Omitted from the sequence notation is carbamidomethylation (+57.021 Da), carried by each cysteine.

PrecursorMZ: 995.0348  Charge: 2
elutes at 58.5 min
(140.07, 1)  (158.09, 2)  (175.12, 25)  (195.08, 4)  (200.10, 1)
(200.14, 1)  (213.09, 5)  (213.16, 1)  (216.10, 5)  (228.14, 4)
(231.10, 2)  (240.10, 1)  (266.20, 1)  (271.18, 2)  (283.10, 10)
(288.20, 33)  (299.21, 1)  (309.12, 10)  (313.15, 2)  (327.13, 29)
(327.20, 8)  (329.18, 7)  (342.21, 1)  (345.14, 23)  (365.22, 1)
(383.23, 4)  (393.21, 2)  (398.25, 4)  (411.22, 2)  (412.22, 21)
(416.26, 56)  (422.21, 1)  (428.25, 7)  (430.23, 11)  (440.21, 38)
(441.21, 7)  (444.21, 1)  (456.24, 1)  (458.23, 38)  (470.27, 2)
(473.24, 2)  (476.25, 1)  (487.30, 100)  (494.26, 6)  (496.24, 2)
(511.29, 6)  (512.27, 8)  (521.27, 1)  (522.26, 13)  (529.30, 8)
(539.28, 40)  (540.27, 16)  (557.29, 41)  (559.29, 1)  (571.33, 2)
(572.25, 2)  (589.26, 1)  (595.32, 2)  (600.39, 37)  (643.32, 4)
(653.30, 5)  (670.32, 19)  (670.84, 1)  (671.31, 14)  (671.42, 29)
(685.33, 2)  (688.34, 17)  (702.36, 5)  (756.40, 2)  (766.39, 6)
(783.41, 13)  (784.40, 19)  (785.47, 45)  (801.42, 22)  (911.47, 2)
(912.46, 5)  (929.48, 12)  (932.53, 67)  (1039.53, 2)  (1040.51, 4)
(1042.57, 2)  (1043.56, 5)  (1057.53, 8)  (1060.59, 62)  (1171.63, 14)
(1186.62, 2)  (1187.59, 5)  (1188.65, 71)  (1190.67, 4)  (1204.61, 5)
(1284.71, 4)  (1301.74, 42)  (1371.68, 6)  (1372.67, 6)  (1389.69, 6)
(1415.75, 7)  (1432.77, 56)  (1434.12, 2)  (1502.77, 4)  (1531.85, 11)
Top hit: ETNLVMLQQFNALAQLR - 99%
Calculated monoisotopic mass: 1988.0513 Da
Precursor mass error: +1.9 ppm
Intensity explained: 87%
Precursor neutral mass: 1988.055 Da
Annotated peaks: 175.12 [y1], 288.20 [y2], 416.26 [y3], 487.30 [y4], 600.39 [y5], 671.42 [y6], 785.47 [y7], 932.53 [y8], 1060.59 [y9], 1188.65 [y10], 1301.74 [y11], 1432.77 [y12], 1531.85 [y13], 231.10 [b2], 345.14 [b3], 458.23 [b4], 557.29 [b5], 688.34 [b6], 801.42 [b7], 929.48 [b8], 1057.53 [b9], 1204.61 [b10], 1389.69 [b12], 1502.77 [b13], 158.09 [y1-NH3], 271.18 [y2-NH3], 398.25 [y3-H2O], 470.27 [y4-NH3], 1043.56 [y9-NH3], 1171.63 [y10-NH3], 1284.71 [y11-NH3], 1415.75 [y12-NH3], 213.09 [b2-H2O], 327.13 [b3-H2O], 440.21 [b4-H2O], 539.28 [b5-H2O], 540.27 [b5-NH3], 670.32 [b6-H2O], 671.31 [b6-NH3], 783.41 [b7-H2O], 784.40 [b7-NH3], 911.47 [b8-H2O], 912.46 [b8-NH3], 1039.53 [b9-H2O], 1040.51 [b9-NH3], 1371.68 [b12-H2O], 430.23 [a4], 529.30 [a5], 200.10 [internal-AQ], 200.14 [internal-NL-CO], 213.16 [internal-LV], 216.10 [internal-TN], 228.14 [internal-NL], 327.20 [internal-NLV], 329.18 [internal-TNL], 428.25 [internal-TNLV]

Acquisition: Origin (species): Homo sapiens. The protease here was trypsin. Ions fragmented via HCD.